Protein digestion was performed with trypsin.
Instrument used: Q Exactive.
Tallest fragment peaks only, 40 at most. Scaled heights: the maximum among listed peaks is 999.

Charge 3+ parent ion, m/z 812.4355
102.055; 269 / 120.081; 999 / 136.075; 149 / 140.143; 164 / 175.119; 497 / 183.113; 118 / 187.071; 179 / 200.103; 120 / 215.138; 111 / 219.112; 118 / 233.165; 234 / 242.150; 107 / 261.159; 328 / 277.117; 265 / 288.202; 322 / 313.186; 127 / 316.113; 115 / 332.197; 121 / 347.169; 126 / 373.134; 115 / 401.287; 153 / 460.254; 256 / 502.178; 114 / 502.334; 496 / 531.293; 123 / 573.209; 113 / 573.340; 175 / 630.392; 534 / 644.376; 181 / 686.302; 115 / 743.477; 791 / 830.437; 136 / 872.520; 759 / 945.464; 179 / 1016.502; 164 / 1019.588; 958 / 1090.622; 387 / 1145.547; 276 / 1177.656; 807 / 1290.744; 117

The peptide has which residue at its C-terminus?
That is arginine (R).

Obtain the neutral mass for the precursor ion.
2434.285 Da, i.e. (m/z − 1.00728) × 3.

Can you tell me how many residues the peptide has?
22 residues in total.

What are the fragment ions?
[(175.119, "y1"), (288.202, "y2"), (401.287, "y3"), (502.334, "y4"), (630.392, "y5"), (743.477, "y6"), (872.520, "y7"), (1019.588, "y8"), (1090.622, "y9"), (1177.656, "y10"), (1290.744, "y11"), (261.159, "b2"), (332.197, "b3"), (460.254, "b4"), (573.340, "b5"), (644.376, "b6"), (830.437, "b8"), (945.464, "b9"), (1016.502, "b10"), (1145.547, "b11"), (233.165, "a2"), (187.071, "int. GE"), (200.103, "int. AQ"), (215.138, "int. TI"), (219.112, "int. FA"), (242.150, "int. QL"), (277.117, "int. FE"), (313.186, "int. AQL"), (316.113, "int. EDA"), (347.169, "int. FAQ"), (373.134, "int. AGED"), (102.055, "E immonium"), (120.081, "F immonium")]

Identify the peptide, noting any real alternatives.
LFAQLAGEDAEISAFELQTILR
Est. probability: 0.99
Also possible: nothing close

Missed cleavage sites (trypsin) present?
The peptide contains none.

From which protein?
Calpain-2 catalytic subunit (CAPN2, P43367), residues 161 to 182; it is shared, with other genes numbering 12.

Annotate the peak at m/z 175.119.
m/z 175.119 is due to y1, that is, the last residue (R), charge 1+.

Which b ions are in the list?
b2, b3, b4, b5, b6, b8, b9, b10 and b11.